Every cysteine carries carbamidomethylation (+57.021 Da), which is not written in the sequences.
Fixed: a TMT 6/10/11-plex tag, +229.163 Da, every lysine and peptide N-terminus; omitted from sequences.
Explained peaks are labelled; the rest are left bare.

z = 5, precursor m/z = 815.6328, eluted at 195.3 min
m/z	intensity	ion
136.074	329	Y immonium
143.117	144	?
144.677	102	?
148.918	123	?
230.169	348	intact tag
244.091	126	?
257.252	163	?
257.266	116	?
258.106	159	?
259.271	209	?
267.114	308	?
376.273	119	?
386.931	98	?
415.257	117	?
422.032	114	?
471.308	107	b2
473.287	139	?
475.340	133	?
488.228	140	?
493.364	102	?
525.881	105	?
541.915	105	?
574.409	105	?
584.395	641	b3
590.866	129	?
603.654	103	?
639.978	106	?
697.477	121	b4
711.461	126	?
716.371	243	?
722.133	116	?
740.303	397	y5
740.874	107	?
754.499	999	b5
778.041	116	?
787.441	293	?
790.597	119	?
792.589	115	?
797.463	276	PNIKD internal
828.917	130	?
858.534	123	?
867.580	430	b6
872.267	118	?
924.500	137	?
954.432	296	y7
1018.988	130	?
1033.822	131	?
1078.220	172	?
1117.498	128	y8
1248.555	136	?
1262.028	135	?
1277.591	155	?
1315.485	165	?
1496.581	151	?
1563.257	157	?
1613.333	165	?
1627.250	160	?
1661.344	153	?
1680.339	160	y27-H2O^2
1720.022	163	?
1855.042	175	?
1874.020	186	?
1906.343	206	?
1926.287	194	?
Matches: {"QILLGIQELLNEPNIKDPAQAEAYTIYCQNR": "90%"}
Modifications: only the fixed ones | Elemental formula: C175[13C]8H295N45[15N]2O55S | Matched intensity: 36% | Cleavages seen: 8 of 30 | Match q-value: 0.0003 | Protein match: Ubiquitin-conjugating enzyme E2 I (MGAL_10B041053, A0A8B6GQJ3) | Protein's organism: Mytilus galloprovincialis | Precursor neutral mass: 4073.128 Da | Residues the ladder does not order: Q1-I2, Q7-A23, T25-I26, Y27-R31

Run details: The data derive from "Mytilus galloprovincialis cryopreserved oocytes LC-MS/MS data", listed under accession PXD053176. Sample species: Mytilus galloprovincialis. Conditions of this sample: material: oocytes; multiplexed conditions: seawater control, DMSO 1.5 M, ethylene glycol 1.5 M, each cryoprotectant with flash freezing or monitored slow freezing; fraction: 7. Peptides were generated by digestion with trypsin. The experiment used LTQ Orbitrap Elite as its mass spectrometer.